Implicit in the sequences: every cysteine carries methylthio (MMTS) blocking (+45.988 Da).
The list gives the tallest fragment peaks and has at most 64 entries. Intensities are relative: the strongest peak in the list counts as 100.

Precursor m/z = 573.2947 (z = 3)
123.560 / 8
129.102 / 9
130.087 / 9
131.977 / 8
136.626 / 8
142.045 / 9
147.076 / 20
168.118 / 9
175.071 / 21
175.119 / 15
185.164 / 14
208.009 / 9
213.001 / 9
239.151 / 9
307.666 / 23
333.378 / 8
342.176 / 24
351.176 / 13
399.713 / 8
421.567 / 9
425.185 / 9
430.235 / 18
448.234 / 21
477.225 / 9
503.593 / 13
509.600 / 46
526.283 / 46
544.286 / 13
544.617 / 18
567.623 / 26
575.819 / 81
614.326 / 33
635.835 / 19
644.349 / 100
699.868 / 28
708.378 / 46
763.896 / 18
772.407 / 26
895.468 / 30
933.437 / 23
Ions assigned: 175.119 -> y1, 614.326 -> y6, 307.666 -> y6^2, 895.468 -> y9, 448.234 -> y9^2, 526.283 -> y10^2, 575.819 -> y11^2, 644.349 -> y12^2, 708.378 -> y13^2, 772.407 -> y14^2, 544.286 -> y15^3, 175.071 -> b2, 342.176 -> y3-NH3, 635.835 -> y12-NH3^2, 699.868 -> y13-NH3^2, 763.896 -> y14-NH3^2, 147.076 -> a2, 567.623 -> parent-NH3^3, 544.617 -> y15^3 13C
Interpretation: SSQQHVRPPSPSAPSR, probability 0.99
Chemical formula: C71H116N26O24; Calculated monoisotopic mass: 1716.8656 Da; Explained intensity: 70%; Precursor neutral mass: 1716.862 Da; Stretches of unproven order: P8-S10, P11-S15

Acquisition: The sample was taken from Marchantia polymorpha. Proteins were subjected to digestion with trypsin. Which instrument and fragmentation? Orbitrap Exploris 480 and HCD.